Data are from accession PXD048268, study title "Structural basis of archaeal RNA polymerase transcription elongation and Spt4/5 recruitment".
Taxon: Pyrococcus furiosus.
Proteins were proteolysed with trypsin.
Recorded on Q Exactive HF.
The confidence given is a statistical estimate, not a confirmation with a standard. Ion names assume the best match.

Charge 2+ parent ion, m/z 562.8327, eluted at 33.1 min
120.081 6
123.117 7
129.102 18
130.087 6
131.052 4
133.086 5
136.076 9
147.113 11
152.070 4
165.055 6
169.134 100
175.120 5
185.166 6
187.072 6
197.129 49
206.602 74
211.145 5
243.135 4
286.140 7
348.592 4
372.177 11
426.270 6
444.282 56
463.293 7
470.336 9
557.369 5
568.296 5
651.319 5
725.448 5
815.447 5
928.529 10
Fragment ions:
147.113: y1
444.282: y4
557.369: y5
815.447: y7
928.529: y8
197.129: b2
568.296: b5
129.102: y1-H2O
130.087: y1-NH3
426.270: y4-H2O
169.134: a2
211.145: int(IP)
243.135: int(IE)
372.177: int(IEE)
Putative peptide: PVIEEIPTVK
Confidence in the match: 99%
Other contenders: none
Elemental formula: C52H89N11O16
Calculated mass: 1123.6489 Da
Share of listed intensity explained: 63%
Protein match: DNA helicase (PFDSM3638_09290, A0A5C0XT38)
Organism: Pyrococcus furiosus
Precursor neutral mass: 1123.651 Da
Stretches of unproven order: P1-V2, P7-V9